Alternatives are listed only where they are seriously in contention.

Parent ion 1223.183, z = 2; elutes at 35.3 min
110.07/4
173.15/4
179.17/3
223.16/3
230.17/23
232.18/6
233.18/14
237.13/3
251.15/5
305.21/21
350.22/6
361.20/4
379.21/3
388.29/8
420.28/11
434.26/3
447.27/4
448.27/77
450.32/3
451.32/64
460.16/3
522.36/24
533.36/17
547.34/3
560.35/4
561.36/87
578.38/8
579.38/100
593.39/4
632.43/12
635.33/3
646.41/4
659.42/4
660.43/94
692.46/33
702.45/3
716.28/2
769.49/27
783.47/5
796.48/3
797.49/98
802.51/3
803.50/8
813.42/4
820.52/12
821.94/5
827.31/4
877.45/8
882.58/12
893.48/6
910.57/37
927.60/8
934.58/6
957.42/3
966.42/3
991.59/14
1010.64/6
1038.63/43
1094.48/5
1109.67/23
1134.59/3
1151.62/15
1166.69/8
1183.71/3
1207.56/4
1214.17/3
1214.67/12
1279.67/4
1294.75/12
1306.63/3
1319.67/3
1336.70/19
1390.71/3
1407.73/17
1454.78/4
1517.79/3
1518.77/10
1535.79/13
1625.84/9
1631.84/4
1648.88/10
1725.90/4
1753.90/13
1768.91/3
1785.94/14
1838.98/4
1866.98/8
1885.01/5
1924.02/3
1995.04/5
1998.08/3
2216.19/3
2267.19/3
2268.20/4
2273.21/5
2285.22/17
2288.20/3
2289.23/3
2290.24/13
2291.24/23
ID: (tmtpro)-E(me)IVHIQAGQC(cam)GNQIGAK(tmtpro), probability 45% or (tmtpro)-E(me)IVHLQAGQC(cam)GNQIGAK(tmtpro), probability 45%
Identified fragments for the first candidate:
m/z 110.07: imm. H
m/z 223.16: internal-HI-CO
m/z 237.13: internal-VH
m/z 251.15: internal-HI
m/z 305.21: whole tag
m/z 350.22: internal-IVH
m/z 379.21: internal-HIQ
m/z 420.28: a1
m/z 448.27: b1
m/z 451.32: y1
m/z 460.16: internal-QC(cam)GN
m/z 522.36: y2
m/z 533.36: a2
m/z 561.36: b2
m/z 579.38: y3
m/z 632.43: a3
m/z 660.43: b3
m/z 692.46: y4
m/z 769.49: a4
m/z 797.49: b4
m/z 803.50: y5-NH3
m/z 813.42: b12++
m/z 820.52: y5
m/z 877.45: b13++
m/z 882.58: a5
m/z 893.48: y14++
m/z 910.57: b5
m/z 991.59: y7
m/z 1010.64: a6
m/z 1038.63: b6
m/z 1109.67: b7
m/z 1134.59: y8-NH3
m/z 1151.62: y8
m/z 1166.69: b8
m/z 1214.17: precursor-H2O++
m/z 1214.67: precursor-NH3++
m/z 1279.67: y9
m/z 1294.75: b9
m/z 1319.67: y10-NH3
m/z 1336.70: y10
m/z 1390.71: y11-NH3
m/z 1407.73: y11
m/z 1454.78: b10
m/z 1518.77: y12-NH3
m/z 1535.79: y12
m/z 1625.84: b12
m/z 1631.84: y13-NH3
m/z 1648.88: y13
m/z 1725.90: a13
m/z 1753.90: b13
m/z 1768.91: y14-NH3
m/z 1785.94: y14
m/z 1838.98: a14
m/z 1866.98: b14
m/z 1885.01: y15
m/z 1924.02: b15
m/z 1995.04: b16
m/z 1998.08: y16

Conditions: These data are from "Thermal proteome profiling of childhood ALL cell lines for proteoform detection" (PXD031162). The material is from Homo sapiens. The sample: material: cells; health: childhood B cell precursor acute lymphoblastic leukemia; extract: soluble protein after heat treatment; fraction: 56. The enzyme used for digestion was trypsin. Fragmentation by HCD; spectra measured on Q Exactive HF.